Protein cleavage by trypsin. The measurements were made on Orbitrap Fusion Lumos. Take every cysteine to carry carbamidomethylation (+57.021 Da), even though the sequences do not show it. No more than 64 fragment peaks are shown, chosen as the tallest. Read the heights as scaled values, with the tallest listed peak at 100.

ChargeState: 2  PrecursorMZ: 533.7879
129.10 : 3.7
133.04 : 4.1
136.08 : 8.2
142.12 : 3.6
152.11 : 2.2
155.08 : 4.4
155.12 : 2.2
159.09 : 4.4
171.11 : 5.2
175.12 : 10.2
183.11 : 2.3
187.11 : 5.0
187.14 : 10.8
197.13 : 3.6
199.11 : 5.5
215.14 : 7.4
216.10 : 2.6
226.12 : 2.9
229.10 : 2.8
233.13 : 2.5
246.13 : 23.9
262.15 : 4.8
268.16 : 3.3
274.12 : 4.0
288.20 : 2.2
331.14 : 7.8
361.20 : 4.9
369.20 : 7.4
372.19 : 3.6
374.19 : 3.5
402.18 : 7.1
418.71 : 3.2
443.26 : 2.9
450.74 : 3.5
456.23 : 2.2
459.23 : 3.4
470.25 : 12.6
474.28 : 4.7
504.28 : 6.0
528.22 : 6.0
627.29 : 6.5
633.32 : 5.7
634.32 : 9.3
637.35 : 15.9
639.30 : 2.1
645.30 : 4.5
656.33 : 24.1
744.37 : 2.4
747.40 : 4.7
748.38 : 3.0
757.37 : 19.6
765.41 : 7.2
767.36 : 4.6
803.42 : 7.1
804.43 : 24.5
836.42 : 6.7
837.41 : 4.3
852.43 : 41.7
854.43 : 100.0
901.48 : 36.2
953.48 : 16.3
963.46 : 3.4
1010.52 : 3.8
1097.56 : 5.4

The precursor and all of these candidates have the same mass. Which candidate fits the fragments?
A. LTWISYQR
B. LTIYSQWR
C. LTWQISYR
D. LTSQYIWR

D fits best.

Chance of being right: 0.99
Peak labels: 136.08 is Y immonium; 159.09 is W immonium; 175.12 is y1; 187.14 is a2; 197.13 is b2-H2O; 215.14 is b2; 361.20 is y2; 474.28 is y3; 637.35 is y4; 748.38 is y5-NH3; 765.41 is y5; 852.43 is y6; 953.48 is y7
Another precursor seems to contribute: CLGAVSGVPTWTGHR (3+, m/z 533.27): 274.12 is b2; 331.14 is b3; 369.20 is y3; 402.18 is b4; 470.25 is y4; 645.30 is b7; 656.33 is y5; 744.37 is b8; 757.37 is y6; 854.43 is y7; 1010.52 is y9